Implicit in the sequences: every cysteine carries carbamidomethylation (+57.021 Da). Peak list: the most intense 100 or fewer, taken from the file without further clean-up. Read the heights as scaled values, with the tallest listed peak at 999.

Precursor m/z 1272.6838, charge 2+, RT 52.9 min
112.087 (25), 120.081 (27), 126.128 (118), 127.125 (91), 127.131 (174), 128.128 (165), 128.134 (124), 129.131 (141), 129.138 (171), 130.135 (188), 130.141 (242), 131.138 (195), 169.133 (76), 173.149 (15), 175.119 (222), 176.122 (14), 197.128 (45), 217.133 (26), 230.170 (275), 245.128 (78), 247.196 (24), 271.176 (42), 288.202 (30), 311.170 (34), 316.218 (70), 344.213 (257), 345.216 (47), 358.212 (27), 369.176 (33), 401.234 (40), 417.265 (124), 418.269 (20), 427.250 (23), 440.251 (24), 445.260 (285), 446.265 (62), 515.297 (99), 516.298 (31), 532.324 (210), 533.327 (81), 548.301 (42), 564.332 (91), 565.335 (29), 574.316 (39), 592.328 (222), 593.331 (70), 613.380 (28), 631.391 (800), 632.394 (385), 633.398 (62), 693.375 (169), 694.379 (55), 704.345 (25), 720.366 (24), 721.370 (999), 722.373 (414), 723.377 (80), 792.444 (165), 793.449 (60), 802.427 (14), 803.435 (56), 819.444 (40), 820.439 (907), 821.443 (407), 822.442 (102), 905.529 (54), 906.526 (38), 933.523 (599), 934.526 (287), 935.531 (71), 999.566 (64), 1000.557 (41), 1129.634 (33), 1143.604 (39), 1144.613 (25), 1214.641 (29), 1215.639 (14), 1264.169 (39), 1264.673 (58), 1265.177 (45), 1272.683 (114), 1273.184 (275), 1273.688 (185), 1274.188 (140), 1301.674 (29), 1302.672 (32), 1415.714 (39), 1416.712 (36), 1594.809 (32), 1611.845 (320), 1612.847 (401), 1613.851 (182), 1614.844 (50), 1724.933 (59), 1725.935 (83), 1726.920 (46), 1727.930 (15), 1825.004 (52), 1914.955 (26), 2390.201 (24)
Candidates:
1. TKNTFEVIPVNSAGSPVGDVPFIR: high, 90%
Mods: none | Molecular formula: C115H182N30O35 | Backbone bonds with an ion: 12 of 23 | Protein: Disco-interacting protein 2 homolog B (DIP2B, Q9P265) | Protein positions: 770-793 | Protein's organism: Homo sapiens | Measured neutral mass: 2543.353 Da | Order taken from the database: T1-V7, P9-V10, G14-S15, P16-V17, G18-D19, P21-F22
Peak annotations: 112.087 (imm R-17), 120.081 (imm F), 175.119 (y1), 176.122 (y1 isotope), 271.176 (y2-17), 288.202 (y2), 311.170 (int. PVN), 358.212 (int. PFI), 369.176 (int. PVGD), 515.297 (y4-17), 516.298 (y4-17 isotope), 532.324 (y4), 533.327 (y4 isotope), 631.391 (y5), 632.394 (y5 isotope), 633.398 (y5 2nd isotope), 721.370 (b14-17^2), 803.435 (y7), 999.566 (y9), 1129.634 (b10), 1143.604 (y11), 1144.613 (y11 isotope), 1214.641 (y12), 1215.639 (y12 isotope), 1264.169 (p-17^2), 1264.673 (p-17^2 isotope), 1265.177 (p-17^2 2nd isotope), 1301.674 (y13), 1302.672 (y13 isotope), 1415.714 (y14), 1416.712 (y14 isotope), 1594.809 (y16-17), 1611.845 (y16), 1612.847 (y16 isotope), 1613.851 (y16 2nd isotope), 1614.844 (y16 3rd isotope), 1724.933 (y17), 1725.935 (y17 isotope)

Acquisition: The specimen is from Homo sapiens. FASP tryptic digestion, TMT-10plex labelling, pooled and separated by HiRIEF isoelectric focusing (IPG strips), fractions run on nano C18 LC with Q Exactive, HCD MS/MS top 5. The sample: strain: U1810; material: lung cancer cell line cells; time: 32 h after transfection; method: TMT-10plex, HiRIEF, Q Exactive. Tandem mass spectra were obtained by HCD.